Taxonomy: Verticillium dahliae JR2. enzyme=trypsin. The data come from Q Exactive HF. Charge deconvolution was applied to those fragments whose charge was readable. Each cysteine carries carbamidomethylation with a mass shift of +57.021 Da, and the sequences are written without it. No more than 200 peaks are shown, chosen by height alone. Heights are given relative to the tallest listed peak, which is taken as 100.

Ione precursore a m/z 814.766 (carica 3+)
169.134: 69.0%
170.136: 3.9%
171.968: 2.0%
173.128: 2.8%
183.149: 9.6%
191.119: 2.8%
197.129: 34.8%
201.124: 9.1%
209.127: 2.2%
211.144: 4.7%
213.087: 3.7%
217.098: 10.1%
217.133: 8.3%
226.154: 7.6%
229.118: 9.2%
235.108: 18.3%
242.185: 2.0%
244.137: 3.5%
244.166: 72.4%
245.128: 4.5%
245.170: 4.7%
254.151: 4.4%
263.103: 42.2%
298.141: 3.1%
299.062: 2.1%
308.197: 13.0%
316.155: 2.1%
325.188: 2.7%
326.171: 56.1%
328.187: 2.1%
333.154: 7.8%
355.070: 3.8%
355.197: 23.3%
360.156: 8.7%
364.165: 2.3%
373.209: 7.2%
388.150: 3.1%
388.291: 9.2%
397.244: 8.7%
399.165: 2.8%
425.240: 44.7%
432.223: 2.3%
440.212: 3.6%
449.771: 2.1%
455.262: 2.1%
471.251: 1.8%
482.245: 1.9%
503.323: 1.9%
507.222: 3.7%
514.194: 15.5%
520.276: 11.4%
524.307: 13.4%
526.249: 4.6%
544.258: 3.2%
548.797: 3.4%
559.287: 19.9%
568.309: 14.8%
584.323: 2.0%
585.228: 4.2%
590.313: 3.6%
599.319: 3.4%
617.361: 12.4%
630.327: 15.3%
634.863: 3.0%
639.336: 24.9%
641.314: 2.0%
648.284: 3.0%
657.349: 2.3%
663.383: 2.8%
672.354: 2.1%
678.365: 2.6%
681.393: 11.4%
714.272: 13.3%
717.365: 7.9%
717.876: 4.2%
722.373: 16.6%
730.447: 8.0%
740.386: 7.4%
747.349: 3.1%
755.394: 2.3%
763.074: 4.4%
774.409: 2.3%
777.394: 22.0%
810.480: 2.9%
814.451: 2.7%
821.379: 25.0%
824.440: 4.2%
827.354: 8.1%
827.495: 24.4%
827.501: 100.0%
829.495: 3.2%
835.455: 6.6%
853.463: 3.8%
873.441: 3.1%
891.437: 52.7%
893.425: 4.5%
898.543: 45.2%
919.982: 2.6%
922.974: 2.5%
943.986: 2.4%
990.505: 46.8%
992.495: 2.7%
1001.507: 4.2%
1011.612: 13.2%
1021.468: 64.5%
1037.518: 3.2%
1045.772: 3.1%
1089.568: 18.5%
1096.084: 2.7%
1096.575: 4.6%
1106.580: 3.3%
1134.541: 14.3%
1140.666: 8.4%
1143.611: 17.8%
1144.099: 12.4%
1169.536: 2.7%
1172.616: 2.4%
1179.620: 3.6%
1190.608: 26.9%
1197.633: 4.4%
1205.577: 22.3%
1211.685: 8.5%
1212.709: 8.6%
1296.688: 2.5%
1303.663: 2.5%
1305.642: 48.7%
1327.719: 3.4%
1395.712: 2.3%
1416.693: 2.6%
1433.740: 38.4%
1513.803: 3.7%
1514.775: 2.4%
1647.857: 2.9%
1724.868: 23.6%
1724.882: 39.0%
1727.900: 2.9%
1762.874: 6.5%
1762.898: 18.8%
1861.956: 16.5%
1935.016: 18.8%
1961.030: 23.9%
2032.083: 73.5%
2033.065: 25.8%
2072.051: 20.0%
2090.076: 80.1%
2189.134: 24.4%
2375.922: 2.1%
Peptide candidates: {"GVPVEVVDTIKDTVVNFAWEPK": "almost certain"}
PTMs: none
Calculated mass: 2441.2842 Da
Explained intensity: 41%
Precursor neutral mass: 2441.276 Da
Residues the ladder does not order: G1-V2, T9-I10, P21-K22
Peak assignments: {"2090.076": "y18", "244.166": "y2", "326.171": "int(PVE)", "891.437": "y7", "1305.642": "y11", "990.505": "y8", "425.240": "int(VPVE)", "1433.740": "y12", "1190.608": "y10", "639.336": "int(PVEVVD)", "2189.134": "y19", "1961.030": "y17", "355.197": "y3-H2O", "777.394": "y6", "2072.051": "y18-H2O", "559.287": "y4", "1762.898": "y15", "1089.568": "y9", "1143.611": "y20(2+)", "1861.956": "y16", "630.327": "y5", "524.307": "int(PVEVV)", "717.365": "y12(2+)", "333.154": "int(NFA)", "226.154": "a3", "373.209": "y3", "245.170": "y2 13C", "254.151": "b3", "824.440": "y14(2+)", "1647.857": "y14", "1416.693": "y12-NH3", "922.974": "y16-NH3(2+)", "1172.616": "y10-H2O", "432.223": "int(VNFA)", "328.187": "int(VEV)"}